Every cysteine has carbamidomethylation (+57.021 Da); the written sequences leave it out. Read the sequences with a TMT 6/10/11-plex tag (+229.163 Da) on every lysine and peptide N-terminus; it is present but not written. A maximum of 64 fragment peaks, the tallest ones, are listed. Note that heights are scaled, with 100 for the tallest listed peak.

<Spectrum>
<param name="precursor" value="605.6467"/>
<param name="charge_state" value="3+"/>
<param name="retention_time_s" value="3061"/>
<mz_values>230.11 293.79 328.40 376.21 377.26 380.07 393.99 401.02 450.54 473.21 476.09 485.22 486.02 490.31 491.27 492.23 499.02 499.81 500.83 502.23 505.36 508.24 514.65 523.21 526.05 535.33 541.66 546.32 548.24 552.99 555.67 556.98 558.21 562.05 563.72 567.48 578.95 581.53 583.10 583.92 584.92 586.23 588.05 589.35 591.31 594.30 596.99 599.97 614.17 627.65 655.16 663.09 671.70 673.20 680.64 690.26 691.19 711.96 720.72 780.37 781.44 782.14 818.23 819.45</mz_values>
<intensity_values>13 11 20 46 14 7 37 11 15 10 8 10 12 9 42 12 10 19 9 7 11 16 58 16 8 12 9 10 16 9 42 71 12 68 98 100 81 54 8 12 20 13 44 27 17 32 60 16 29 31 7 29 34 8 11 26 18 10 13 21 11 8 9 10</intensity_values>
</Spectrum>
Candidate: RAES(ph)MLQQADK - 0.99
Modified residues: phosphorylation on S4
Elemental formula: C67[13C]8H130N19[15N]2O26PS
Calculated mass: 1813.9163 Da
Precursor error: +1.1 ppm
Bonds covered: 6 of 10
Neutral mass: 1813.918 Da
Matched peaks: y1+ at 376.21, y2+ at 491.27, y3+ at 562.05, y4+ at 690.26, y5+ at 818.23, b3+ at 586.23, b3++ at 293.79, b7++ at 563.72, b8++ at 627.65, b9++ at 663.09, y2-H2O+ at 473.21, b4-H3PO4+ at 655.16, b4-H3PO4++ at 328.40, b5-H3PO4++ at 393.99, y2+ iso1 at 492.23

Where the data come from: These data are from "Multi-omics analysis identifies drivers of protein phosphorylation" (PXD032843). Sample origin: Mus musculus. Experimental condition: strain: Collaborative Cross strains (mixed in multiplex); material: liver; treatment: fasted 6 hours; extract: Fe-NTA phosphopeptide enrichment; multiplexed samples: male and female mice of 58 Collaborative Cross strains plus pooled reference. Proteolytic enzyme: trypsin. These are CID spectra. Fragment m/z values are accurate only to about 0.5.